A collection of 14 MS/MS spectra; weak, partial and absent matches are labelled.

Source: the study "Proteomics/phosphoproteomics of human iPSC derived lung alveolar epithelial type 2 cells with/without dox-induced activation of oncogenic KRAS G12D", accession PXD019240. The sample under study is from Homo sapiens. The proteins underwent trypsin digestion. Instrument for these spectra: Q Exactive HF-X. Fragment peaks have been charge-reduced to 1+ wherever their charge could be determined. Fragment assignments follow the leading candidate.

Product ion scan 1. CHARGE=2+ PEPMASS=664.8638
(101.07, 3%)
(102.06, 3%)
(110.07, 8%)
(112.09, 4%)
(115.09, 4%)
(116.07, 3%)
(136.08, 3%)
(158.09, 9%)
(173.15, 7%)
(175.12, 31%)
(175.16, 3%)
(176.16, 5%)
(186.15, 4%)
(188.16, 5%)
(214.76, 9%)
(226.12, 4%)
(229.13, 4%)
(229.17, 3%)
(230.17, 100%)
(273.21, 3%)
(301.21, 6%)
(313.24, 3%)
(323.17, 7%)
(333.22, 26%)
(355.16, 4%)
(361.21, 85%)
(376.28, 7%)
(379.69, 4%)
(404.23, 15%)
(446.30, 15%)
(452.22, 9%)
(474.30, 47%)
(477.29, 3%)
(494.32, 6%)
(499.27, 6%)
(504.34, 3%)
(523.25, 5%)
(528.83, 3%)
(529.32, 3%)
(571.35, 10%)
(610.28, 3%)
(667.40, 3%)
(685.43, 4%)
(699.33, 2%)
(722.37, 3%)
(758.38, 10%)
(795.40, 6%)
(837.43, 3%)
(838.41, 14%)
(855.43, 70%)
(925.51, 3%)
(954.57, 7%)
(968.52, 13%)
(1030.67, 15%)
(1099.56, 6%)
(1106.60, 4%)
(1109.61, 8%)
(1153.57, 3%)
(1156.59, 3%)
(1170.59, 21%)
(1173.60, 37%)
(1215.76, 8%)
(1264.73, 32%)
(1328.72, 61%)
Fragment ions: 175.12 y1 +R | 404.23 y4 +ASA | 758.38 y7 +PQE | 379.69 y7++ | 855.43 y8 +P | 968.52 y9 +I | 361.21 b1 +[+229.1629]-M | 474.30 b2 +I | 571.35 b3 +P | 925.51 b6 +PQE | 158.09 y1-NH3 | 229.13 y2-NH3 | 837.43 y8-H2O | 838.41 y8-NH3 | 333.22 a1 | 446.30 a2 | 1328.72 precursor | 226.12 internal PQ | 323.17 internal PPQ | 355.16 internal PQE | 452.22 internal PPQE | 523.25 internal PPQEA | 610.28 internal PPQEAS | 101.07 Imm-Q | 102.06 Imm-E | 112.09 Imm-R-NH3 | 230.17 tag ion
Candidates:
  [+229.1629]-MIPPQEASAR (confidence 99%)

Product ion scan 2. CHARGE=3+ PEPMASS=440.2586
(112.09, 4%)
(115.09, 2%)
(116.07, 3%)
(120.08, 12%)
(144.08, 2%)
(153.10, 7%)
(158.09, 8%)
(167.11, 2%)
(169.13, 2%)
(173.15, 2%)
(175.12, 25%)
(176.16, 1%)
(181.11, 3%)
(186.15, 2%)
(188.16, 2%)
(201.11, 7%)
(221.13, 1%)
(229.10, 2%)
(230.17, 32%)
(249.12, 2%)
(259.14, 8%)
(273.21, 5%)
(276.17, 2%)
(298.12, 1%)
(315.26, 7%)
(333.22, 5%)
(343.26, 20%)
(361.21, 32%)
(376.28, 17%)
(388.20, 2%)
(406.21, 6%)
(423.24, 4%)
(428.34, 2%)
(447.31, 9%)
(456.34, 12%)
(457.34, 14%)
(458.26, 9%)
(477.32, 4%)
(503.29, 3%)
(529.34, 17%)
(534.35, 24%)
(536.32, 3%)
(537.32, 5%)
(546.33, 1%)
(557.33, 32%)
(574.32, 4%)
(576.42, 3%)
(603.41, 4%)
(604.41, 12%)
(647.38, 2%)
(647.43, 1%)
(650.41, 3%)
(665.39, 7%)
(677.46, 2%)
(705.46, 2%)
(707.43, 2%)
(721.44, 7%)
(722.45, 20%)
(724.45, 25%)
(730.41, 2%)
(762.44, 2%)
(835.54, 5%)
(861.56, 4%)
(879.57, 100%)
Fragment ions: 376.28 y1 +K[+229.1629] | 447.31 y2 +A | 534.35 y3 +S | 665.39 y4 +M | 762.44 y5 +P | 361.21 b1 +[+229.1629]-M | 458.26 b2 +P | 557.33 b3 +V | 647.38 y4-H2O | 333.22 a1 | 529.34 a3 | 230.17 tag ion
Candidates:
  [+229.1629]-MPVPMSAK[+229.1629] (confidence 99%)

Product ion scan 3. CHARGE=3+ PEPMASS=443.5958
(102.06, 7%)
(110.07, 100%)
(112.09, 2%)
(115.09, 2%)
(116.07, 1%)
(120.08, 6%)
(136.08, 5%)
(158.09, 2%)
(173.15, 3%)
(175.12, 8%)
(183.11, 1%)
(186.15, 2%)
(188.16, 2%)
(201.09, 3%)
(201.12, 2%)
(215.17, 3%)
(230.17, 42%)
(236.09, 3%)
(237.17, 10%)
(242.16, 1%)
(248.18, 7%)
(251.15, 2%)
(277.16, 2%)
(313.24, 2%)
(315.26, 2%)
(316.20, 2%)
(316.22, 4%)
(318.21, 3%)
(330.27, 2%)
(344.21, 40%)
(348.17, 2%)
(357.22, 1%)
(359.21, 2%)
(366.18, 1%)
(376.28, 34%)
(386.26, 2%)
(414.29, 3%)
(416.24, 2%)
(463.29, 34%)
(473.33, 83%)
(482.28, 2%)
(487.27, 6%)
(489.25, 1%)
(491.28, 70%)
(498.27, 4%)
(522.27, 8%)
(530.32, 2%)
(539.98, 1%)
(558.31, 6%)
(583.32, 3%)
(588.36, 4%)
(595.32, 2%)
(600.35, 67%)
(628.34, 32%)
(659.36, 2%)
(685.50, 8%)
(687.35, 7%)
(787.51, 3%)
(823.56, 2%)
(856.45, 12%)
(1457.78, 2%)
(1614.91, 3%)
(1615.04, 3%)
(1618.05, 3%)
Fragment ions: 376.28 y1 +K[+229.1629] | 473.33 y2 +P | 237.17 y2++ | 588.36 y3 +D | 344.21 b1 +[+229.1629]-N | 491.28 b2 +F | 628.34 b3 +H | 856.45 b5 +LD | 316.22 a1 | 463.29 a2 | 600.35 a3 | 251.15 internal HL | 366.18 internal HLD | 110.07 Imm-H | 120.08 Imm-F | 230.17 tag ion
Candidates:
  [+229.1629]-NFHLDPK[+229.1629] (confidence 98%)

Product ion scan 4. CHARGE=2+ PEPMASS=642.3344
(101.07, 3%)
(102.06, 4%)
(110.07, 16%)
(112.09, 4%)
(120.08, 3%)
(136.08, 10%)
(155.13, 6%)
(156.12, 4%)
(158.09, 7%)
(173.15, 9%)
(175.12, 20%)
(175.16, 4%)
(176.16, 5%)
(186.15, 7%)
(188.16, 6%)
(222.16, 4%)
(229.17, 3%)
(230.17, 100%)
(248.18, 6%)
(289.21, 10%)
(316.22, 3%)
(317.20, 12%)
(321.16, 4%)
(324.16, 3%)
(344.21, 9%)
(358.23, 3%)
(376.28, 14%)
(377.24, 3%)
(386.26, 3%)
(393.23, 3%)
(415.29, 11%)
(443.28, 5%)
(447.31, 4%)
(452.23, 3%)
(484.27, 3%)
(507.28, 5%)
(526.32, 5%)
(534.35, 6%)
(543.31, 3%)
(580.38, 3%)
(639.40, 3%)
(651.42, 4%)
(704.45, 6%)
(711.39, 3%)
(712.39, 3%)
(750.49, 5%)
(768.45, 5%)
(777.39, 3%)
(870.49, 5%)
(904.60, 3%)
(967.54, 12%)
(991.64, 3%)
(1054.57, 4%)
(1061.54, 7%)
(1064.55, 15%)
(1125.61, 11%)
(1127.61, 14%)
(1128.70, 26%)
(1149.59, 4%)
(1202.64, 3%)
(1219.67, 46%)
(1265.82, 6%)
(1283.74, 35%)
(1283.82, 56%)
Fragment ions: 175.12 y1 +R | 452.23 y3 +NY | 344.21 b1 +[+229.1629]-N | 443.28 b2 +V | 158.09 y1-NH3 | 321.16 y2-NH3 | 777.39 y6-CH4SO | 526.32 b3-CH4SO | 639.40 b4-CH4SO | 768.45 b5-CH4SO | 316.22 a1 | 415.29 a2 | 102.06 Imm-E | 112.09 Imm-R-NH3 | 136.08 Imm-Y | 230.17 tag ion
Candidates:
  [+229.1629]-NVM[+15.9949]LENYR (confidence 90%)

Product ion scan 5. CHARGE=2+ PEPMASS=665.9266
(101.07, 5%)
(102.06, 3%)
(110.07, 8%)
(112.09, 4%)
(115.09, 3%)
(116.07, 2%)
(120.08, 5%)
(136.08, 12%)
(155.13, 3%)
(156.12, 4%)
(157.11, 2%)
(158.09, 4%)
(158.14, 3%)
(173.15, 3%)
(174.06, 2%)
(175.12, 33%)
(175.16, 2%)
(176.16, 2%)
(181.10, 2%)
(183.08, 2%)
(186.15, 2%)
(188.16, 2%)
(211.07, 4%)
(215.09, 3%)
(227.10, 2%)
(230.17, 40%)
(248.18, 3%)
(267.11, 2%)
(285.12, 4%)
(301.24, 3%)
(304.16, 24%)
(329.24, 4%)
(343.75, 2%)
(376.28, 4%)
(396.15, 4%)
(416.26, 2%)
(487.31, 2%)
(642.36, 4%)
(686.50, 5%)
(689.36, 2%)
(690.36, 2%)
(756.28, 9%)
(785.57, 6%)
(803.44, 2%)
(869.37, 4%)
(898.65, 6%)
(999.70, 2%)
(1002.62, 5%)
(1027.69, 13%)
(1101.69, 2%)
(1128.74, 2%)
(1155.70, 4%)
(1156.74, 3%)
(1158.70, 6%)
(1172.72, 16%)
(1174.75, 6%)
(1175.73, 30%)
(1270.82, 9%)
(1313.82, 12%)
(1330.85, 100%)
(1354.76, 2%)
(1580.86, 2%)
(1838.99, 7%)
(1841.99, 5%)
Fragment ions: 175.12 y1 +R | 304.16 y2 +E | 1002.62 y6 | 329.24 b1 +[+229.1629]-V | 686.50 b2 +K[+229.1629] | 785.57 b3 +V | 898.65 b4 +L | 1027.69 b5 +E | 1156.74 b6 +E | 157.11 y1-H2O | 158.09 y1-NH3 | 301.24 a1 | 999.70 a5 | 1128.74 a6 | 1330.85 precursor | 102.06 Imm-E | 112.09 Imm-R-NH3 | 230.17 tag ion
Candidates:
  [+229.1629]-VK[+229.1629]VLEER (confidence 99%)

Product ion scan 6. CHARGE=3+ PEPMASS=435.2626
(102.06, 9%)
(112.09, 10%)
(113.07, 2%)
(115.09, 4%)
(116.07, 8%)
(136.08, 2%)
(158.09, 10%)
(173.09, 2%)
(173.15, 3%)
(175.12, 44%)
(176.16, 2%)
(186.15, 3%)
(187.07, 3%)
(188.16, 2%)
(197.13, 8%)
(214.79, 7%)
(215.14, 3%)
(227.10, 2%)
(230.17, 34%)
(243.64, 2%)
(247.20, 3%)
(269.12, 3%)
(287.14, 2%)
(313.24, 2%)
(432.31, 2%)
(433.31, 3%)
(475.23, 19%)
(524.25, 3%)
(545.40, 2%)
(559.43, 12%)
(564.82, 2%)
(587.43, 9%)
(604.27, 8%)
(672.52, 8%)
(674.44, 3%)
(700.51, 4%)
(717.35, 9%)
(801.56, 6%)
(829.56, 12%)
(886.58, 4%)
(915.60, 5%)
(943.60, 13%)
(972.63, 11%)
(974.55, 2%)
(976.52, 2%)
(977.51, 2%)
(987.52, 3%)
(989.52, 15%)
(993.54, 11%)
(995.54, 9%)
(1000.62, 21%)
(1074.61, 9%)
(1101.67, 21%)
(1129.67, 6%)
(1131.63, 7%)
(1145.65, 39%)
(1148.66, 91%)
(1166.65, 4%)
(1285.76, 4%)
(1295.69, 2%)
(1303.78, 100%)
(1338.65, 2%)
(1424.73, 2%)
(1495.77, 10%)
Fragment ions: 175.12 y1 +R | 475.23 y5 | 604.27 y6 +E | 717.35 y7 +L | 587.43 b1 +[+229.1629]-K[+229.1629] | 700.51 b2 +L | 829.56 b3 +E | 886.58 b4 +G | 943.60 b5 +G | 1000.62 b6 +G | 1129.67 b7 +E | 158.09 y1-NH3 | 287.14 y2-NH3 | 559.43 a1 | 672.52 a2 | 801.56 a3 | 915.60 a5 | 972.63 a6 | 1101.67 a7 | 1303.78 precursor | 102.06 Imm-E | 112.09 Imm-R-NH3 | 230.17 tag ion
Candidates:
  [+229.1629]-K[+229.1629]LEGGGER (confidence 99%)

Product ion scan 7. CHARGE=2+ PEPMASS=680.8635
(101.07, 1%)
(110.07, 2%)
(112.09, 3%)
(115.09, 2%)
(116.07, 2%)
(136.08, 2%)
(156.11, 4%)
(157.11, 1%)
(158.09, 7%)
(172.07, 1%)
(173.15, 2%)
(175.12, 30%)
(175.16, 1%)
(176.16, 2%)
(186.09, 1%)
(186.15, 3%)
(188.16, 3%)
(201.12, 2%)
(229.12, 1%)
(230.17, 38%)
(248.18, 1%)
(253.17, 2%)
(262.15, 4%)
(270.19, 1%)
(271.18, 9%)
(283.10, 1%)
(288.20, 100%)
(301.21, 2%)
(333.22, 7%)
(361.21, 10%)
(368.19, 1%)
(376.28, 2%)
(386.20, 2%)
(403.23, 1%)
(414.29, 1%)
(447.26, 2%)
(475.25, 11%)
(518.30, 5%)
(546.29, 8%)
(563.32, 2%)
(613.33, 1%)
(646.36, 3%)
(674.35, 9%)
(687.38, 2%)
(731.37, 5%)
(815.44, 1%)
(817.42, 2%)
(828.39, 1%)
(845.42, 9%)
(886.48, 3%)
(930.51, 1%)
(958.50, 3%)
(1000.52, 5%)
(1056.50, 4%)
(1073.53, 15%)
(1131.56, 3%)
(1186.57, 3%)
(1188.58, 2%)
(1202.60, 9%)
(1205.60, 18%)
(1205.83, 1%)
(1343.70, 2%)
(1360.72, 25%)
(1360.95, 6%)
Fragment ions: 175.12 y1 +R | 288.20 y2 +L | 403.23 y3 +D | 687.38 y6 +GNL | 815.44 y7 +Q | 886.48 y8 +A | 1000.52 y9 +N | 361.21 b1 +[+229.1629]-M | 475.25 b2 +N | 546.29 b3 +A | 674.35 b4 +Q | 731.37 b5 +G | 845.42 b6 +N | 958.50 b7 +L | 1073.53 b8 +D | 157.11 y1-H2O | 158.09 y1-NH3 | 270.19 y2-H2O | 271.18 y2-NH3 | 386.20 y3-NH3 | 613.33 y5-NH3 | 828.39 b6-NH3 | 1056.50 b8-NH3 | 333.22 a1 | 447.26 a2 | 518.30 a3 | 646.36 a4 | 817.42 a6 | 930.51 a7 | 1360.72 precursor | 172.07 internal GN | 186.09 internal NA | 201.12 internal LD-CO | 229.12 internal LD | 101.07 Imm-Q | 112.09 Imm-R-NH3 | 230.17 tag ion
Candidates:
  [+229.1629]-MNAQGNLDLR (confidence 99%)

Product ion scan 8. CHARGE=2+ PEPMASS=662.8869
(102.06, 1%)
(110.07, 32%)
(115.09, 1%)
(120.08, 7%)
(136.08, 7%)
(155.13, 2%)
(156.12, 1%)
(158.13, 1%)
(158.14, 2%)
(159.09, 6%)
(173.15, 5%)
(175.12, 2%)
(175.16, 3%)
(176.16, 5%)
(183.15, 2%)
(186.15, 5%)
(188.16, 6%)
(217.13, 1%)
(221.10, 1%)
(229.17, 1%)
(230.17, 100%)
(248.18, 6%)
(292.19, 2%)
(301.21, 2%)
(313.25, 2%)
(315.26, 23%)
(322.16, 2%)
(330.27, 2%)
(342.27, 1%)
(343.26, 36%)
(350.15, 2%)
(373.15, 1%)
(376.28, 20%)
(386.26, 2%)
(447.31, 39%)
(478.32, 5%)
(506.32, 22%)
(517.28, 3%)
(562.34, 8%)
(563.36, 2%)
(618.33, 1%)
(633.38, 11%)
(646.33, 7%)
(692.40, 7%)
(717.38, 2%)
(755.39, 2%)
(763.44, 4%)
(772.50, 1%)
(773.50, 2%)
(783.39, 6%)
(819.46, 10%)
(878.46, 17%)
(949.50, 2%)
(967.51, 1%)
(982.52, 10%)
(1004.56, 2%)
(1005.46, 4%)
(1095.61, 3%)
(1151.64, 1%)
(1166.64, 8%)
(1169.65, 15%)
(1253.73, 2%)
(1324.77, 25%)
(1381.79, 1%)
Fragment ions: 376.28 y1 +K[+229.1629] | 447.31 y2 +A | 562.34 y3 +D | 633.38 y4 +A | 819.46 y5 +W | 982.52 y6 +Y | 343.26 b1 +[+229.1629]-L | 506.32 b2 +Y | 692.40 b3 +W | 763.44 b4 +A | 878.46 b5 +D | 949.50 b6 +A | 315.26 a1 | 478.32 a2 | 1324.77 precursor | 322.16 internal YW-CO | 350.15 internal YW | 373.15 internal WAD | 136.08 Imm-Y | 159.09 Imm-W | 230.17 tag ion
Candidates:
  [+229.1629]-LYWADAK[+229.1629] (confidence 99%)

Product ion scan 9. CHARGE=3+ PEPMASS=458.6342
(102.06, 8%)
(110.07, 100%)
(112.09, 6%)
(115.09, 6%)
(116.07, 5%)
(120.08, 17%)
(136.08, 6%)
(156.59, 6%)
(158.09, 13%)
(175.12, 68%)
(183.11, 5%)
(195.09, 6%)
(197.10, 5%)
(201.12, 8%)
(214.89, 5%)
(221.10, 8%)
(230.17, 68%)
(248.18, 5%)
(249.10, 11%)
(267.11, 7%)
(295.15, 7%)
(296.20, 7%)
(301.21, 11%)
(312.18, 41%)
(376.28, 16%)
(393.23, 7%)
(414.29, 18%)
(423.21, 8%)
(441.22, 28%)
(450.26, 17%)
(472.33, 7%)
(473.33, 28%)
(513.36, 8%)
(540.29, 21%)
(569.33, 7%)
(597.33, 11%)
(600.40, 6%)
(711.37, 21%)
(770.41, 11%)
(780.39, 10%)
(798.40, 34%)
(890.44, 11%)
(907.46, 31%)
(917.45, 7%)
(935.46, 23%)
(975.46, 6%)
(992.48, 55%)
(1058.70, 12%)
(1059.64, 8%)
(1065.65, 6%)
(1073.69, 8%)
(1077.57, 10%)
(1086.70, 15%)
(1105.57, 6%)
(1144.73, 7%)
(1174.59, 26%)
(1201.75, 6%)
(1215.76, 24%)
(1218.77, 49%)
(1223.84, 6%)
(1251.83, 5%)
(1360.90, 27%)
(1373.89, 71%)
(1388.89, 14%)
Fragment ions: 175.12 y1 +R | 1073.69 y7 | 301.21 b1 +[+229.1629]-A | 414.29 b2 +L | 513.36 b3 +V | 600.40 b4 +S | 1086.70 b6 +EK[+229.1629] | 158.09 y1-NH3 | 1058.70 a6 | 1373.89 precursor | 102.06 Imm-E | 112.09 Imm-R-NH3 | 230.17 tag ion
Candidates:
  [+229.1629]-ALVSEK[+229.1629]LR (confidence 90%)

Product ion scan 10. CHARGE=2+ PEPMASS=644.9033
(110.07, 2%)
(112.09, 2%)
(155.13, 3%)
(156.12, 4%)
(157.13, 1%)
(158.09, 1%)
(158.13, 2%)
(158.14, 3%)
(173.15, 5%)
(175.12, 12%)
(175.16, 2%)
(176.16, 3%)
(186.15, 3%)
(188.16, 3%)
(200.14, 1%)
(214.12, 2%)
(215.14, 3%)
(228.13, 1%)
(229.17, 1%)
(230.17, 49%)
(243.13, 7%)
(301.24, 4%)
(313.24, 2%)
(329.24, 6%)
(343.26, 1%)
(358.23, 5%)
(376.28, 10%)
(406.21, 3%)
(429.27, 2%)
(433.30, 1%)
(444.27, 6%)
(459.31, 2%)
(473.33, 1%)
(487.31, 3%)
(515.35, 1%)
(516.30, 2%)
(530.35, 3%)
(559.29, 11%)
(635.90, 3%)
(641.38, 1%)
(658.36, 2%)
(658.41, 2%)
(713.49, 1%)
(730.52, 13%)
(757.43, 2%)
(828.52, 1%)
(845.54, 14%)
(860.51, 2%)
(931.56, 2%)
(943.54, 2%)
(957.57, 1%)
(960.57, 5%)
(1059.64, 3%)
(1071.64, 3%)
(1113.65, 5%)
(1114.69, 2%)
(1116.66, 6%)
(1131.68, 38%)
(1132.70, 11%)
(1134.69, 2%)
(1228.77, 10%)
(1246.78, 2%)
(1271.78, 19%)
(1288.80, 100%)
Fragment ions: 175.12 y1 +R | 730.52 y4 +VVK[+229.1629] | 845.54 y5 +D | 960.57 y6 +D | 329.24 b1 +[+229.1629]-V | 444.27 b2 +D | 559.29 b3 +D | 658.36 b4 +V | 757.43 b5 +V | 1114.69 b6 +K[+229.1629] | 158.09 y1-NH3 | 515.35 y2-NH3 | 713.49 y4-NH3 | 828.52 y5-NH3 | 943.54 y6-NH3 | 301.24 a1 | 635.90 precursor-H2O++ | 1288.80 precursor | 112.09 Imm-R-NH3 | 230.17 tag ion
Candidates:
  [+229.1629]-VDDVVK[+229.1629]R (confidence 99%)

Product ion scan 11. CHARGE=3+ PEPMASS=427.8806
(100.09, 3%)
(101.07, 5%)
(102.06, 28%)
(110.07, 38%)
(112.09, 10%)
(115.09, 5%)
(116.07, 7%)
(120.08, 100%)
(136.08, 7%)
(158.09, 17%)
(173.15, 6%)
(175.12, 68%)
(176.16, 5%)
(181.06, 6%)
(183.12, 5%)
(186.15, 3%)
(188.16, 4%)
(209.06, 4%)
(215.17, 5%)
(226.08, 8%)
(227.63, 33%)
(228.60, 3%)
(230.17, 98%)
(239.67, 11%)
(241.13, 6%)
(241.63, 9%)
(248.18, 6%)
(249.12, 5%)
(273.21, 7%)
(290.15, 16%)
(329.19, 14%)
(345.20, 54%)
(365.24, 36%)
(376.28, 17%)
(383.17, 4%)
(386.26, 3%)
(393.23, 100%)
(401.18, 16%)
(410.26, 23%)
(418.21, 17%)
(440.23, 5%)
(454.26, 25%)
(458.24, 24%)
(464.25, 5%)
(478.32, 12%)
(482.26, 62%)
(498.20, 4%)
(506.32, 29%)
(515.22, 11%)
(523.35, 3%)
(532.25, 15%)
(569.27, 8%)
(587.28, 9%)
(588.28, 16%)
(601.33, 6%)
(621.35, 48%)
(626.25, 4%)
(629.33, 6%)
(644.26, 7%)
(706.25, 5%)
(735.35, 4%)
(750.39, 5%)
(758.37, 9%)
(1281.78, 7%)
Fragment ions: 175.12 y1 +R | 290.15 y2 +D | 418.21 y3 +Q | 532.25 y4 +N | 393.23 b1 +[+229.1629]-Y | 506.32 b2 +I | 621.35 b3 +D | 750.39 b4 +E | 158.09 y1-NH3 | 401.18 y3-NH3 | 515.22 y4-NH3 | 644.26 y5-NH3 | 365.24 a1 | 478.32 a2 | 101.07 Imm-Q | 102.06 Imm-E | 112.09 Imm-R-NH3 | 136.08 Imm-Y | 230.17 tag ion
Candidates:
  [+229.1629]-YIDENQDR (confidence 99%)

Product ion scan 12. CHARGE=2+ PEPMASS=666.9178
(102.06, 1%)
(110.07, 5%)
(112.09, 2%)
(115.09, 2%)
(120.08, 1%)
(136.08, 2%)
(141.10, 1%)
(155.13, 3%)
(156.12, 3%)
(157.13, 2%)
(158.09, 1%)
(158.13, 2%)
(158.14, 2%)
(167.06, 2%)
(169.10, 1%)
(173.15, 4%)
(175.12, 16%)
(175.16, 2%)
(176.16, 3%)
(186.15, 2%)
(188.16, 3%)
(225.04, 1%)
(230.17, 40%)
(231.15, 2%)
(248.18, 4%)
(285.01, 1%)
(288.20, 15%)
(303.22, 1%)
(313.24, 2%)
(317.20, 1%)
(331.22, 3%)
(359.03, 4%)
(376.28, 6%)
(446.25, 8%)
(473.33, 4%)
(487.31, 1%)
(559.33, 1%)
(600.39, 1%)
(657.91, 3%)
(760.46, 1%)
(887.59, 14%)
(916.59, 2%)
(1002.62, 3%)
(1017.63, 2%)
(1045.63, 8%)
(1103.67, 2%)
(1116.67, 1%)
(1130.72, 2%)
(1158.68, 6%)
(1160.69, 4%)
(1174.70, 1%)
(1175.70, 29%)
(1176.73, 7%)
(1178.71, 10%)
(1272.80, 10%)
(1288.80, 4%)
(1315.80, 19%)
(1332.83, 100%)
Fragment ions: 175.12 y1 +R | 288.20 y2 +L | 887.59 y5 +LK[+229.1629]E | 1002.62 y6 +D | 331.22 b1 +[+229.1629]-T | 446.25 b2 +D | 559.33 b3 +L | 916.59 b4 +K[+229.1629] | 1045.63 b5 +E | 158.09 y1-NH3 | 303.22 a1 | 1017.63 a5 | 657.91 precursor-H2O++ | 1332.83 precursor | 102.06 Imm-E | 112.09 Imm-R-NH3 | 230.17 tag ion
Candidates:
  [+229.1629]-TDLK[+229.1629]ELR (confidence 80%)
  [+229.1629]-TDLK[+229.1629]EIR (confidence 15%)
Leucine and isoleucine cannot be told apart here.

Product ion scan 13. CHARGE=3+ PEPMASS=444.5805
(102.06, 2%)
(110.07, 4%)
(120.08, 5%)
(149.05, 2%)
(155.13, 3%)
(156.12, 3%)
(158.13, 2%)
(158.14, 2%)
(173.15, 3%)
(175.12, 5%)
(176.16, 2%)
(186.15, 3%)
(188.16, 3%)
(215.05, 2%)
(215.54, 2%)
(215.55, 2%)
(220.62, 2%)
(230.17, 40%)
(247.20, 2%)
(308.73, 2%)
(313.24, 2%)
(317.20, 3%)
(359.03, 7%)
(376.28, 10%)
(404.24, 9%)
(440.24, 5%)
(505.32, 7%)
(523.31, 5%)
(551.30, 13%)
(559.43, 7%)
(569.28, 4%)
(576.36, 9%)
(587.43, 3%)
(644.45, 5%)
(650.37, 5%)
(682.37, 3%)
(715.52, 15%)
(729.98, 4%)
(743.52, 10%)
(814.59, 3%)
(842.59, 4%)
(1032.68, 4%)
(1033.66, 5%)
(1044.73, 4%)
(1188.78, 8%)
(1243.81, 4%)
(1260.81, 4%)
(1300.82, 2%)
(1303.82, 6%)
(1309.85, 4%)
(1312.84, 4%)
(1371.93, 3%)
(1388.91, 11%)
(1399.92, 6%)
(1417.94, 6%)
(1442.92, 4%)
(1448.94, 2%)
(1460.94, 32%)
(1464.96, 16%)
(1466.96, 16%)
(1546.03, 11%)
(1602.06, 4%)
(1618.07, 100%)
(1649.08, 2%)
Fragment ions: 175.12 y1 +R | 440.24 y3 +HQ | 220.62 y3++ | 569.28 y4 +E | 682.37 y5 +I | 317.20 b1 +[+229.1629]-S | 404.24 b2 +S | 551.30 b3 +F | 650.37 b4 +V | 523.31 a3 | 102.06 Imm-E | 110.07 Imm-H | 120.08 Imm-F | 230.17 tag ion
Candidates:
  [+229.1629]-SSFVIEHQR (confidence 90%)

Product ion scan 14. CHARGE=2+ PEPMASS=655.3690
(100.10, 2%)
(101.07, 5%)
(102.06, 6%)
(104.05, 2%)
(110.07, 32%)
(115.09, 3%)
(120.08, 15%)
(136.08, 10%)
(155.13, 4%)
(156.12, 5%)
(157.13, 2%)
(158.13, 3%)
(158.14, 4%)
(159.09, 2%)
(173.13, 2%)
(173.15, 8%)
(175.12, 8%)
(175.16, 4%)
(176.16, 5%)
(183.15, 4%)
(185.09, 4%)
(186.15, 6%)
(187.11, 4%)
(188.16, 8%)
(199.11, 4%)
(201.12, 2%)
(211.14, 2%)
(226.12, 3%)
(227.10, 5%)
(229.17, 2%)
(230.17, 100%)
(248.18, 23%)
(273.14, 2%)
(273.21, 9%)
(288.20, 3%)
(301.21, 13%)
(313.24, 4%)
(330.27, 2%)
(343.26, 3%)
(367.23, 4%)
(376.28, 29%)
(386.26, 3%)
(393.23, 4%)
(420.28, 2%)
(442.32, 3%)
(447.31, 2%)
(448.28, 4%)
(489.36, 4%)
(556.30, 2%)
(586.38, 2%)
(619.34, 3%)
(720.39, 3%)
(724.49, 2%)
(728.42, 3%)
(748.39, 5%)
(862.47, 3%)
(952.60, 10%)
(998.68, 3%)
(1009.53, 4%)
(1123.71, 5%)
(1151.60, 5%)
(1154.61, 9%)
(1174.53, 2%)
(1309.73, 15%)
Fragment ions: 376.28 y1 +K[+229.1629] | 862.47 y5 | 1009.53 y6 +F | 301.21 b1 +[+229.1629]-A | 448.28 b2 +F | 619.34 b4 +GN | 748.39 b5 +E | 273.21 a1 | 420.28 a2 | 720.39 a5 | 1309.73 precursor | 102.06 Imm-E | 120.08 Imm-F | 159.09 Imm-W | 230.17 tag ion
Candidates:
  [+229.1629]-AFGNEWK[+229.1629] (confidence 98%)